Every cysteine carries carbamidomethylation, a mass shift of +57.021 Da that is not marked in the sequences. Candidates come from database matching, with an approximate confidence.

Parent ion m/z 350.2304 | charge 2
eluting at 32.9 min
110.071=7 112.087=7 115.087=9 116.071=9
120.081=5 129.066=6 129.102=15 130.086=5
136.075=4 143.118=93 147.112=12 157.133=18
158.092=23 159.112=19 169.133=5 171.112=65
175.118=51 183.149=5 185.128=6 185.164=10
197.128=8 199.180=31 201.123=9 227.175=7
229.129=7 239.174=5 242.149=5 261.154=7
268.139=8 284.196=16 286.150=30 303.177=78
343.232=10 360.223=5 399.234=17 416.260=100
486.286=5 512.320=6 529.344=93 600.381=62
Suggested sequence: VAIIGAR
Est. probability: 0.98
Monoisotopic mass: 698.4439 Da; Bond coverage: 5 of 6; Neutral mass: 698.446 Da
Peak assignments:
175.118 → y1
303.177 → y3
416.260 → y4
529.344 → y5
600.381 → y6
171.112 → b2
284.196 → b3
158.092 → y1-NH3
229.129 → y2-NH3
286.150 → y3-NH3
399.234 → y4-NH3
512.320 → y5-NH3
143.118 → a2
129.066 → internal GA
157.133 → internal AI-CO
185.128 → internal AI
199.180 → internal II-CO
227.175 → internal II
242.149 → internal IGA
112.087 → Imm-R-NH3

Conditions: The sample comes from Saccharomycopsis capsularis. The study asks whether the tRNA-Leu(CAG) gene retained in Saccharomycopsis yeasts takes part in translation of CUG codons, which are normally read as serine. This dataset holds proteomics of S. capsularis strain CBS5638 grown vegetatively, with peptide fractions and a whole cell lysate analysed to check whether CUG sites are translated as Ser or Leu. The sample: strain: CBS5638; material: cells; time: 3 days (vegetative growth); medium: YPD agar. Digest: trypsin. Mass spectrometer: Q Exactive. Fragmentation method: HCD.